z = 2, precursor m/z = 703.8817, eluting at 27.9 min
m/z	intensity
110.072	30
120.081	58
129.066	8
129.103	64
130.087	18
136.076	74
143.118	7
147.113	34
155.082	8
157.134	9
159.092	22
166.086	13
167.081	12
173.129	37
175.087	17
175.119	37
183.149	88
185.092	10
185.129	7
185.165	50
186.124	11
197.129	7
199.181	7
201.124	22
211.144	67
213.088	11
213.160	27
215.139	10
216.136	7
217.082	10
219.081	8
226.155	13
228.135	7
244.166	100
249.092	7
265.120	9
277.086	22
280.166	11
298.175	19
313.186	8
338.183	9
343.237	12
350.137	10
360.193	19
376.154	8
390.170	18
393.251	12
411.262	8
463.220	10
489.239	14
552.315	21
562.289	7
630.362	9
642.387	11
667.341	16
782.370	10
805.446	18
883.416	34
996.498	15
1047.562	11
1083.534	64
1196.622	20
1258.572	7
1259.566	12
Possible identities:
#1 LPISITDDYTIR, 0.99
Elemental formula: C63H103N15O21
Monoisotopic mass: 1405.7453 Da
Precursor error: +2.5 ppm
Intensity explained: 36%
Measured neutral mass: 1405.749 Da
What each peak is:
136.076: imm. Y
175.119: y1
183.149: a2
211.144: b2
280.166: PIS-H2O internal
298.175: PIS internal
393.251: b4-H2O
411.262: b4
552.315: y4
667.341: y5
782.370: y6
883.416: y7
996.498: y8
1083.534: y9
1196.622: y10

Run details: The protease used was trypsin. Instrument used: Q Exactive.